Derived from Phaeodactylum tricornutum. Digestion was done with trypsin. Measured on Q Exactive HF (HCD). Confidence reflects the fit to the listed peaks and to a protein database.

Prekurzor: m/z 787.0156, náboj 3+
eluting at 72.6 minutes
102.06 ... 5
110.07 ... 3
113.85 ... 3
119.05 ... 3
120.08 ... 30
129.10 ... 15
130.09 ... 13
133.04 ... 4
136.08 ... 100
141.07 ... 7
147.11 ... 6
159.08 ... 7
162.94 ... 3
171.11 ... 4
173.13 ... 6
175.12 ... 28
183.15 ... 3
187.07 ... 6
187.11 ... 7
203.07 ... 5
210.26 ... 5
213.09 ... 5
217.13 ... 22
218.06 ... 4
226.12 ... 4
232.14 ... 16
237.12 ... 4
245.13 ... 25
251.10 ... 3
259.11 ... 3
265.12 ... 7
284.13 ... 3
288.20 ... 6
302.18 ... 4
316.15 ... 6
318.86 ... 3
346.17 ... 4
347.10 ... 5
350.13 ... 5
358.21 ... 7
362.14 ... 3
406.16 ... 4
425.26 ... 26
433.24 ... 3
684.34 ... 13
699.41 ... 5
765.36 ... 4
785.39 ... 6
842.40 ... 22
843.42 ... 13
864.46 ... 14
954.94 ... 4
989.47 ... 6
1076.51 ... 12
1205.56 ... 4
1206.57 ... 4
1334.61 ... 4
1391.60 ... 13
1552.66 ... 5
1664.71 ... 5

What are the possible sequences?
{"ADYTPFLC[+57.0215]GEESFGTGSDHIR": "99%"}

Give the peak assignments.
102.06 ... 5 [imm. E]
110.07 ... 3 [imm. H]
113.85 ... 3 [none]
119.05 ... 3 [none]
120.08 ... 30 [imm. F]
129.10 ... 15 [none]
130.09 ... 13 [none]
133.04 ... 4 [imm. C(cam)]
136.08 ... 100 [imm. Y]
141.07 ... 7 [none]
147.11 ... 6 [none]
159.08 ... 7 [a2]
162.94 ... 3 [none]
171.11 ... 4 [none]
173.13 ... 6 [none]
175.12 ... 28 [y1]
183.15 ... 3 [none]
187.07 ... 6 [b2]
187.11 ... 7 [none]
203.07 ... 5 [int(SD)]
210.26 ... 5 [none]
213.09 ... 5 [none]
217.13 ... 22 [int(PF-CO)]
218.06 ... 4 [int(C[+57.0215]G)]
226.12 ... 4 [none]
232.14 ... 16 [none]
237.12 ... 4 [int(YT-CO)]
245.13 ... 25 [int(PF)]
251.10 ... 3 [none]
259.11 ... 3 [none]
265.12 ... 7 [int(YT)]
284.13 ... 3 [none]
288.20 ... 6 [y2]
302.18 ... 4 [none]
316.15 ... 6 [none]
318.86 ... 3 [none]
346.17 ... 4 [none]
347.10 ... 5 [int(C[+57.0215]GE)]
350.13 ... 5 [b3]
358.21 ... 7 [int(PFL)]
362.14 ... 3 [none]
406.16 ... 4 [none]
425.26 ... 26 [y3]
433.24 ... 3 [none]
684.34 ... 13 [y6]
699.41 ... 5 [none]
765.36 ... 4 [none]
785.39 ... 6 [y7]
842.40 ... 22 [y8]
843.42 ... 13 [none]
864.46 ... 14 [none]
954.94 ... 4 [y17++]
989.47 ... 6 [y9]
1076.51 ... 12 [y10]
1205.56 ... 4 [y11]
1206.57 ... 4 [y11 iso1]
1334.61 ... 4 [y12]
1391.60 ... 13 [y13]
1552.66 ... 5 [none]
1664.71 ... 5 [y15]

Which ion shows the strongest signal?
The ion observed at m/z 136.08 is imm. Y. It represents the immonium ion of tyrosine.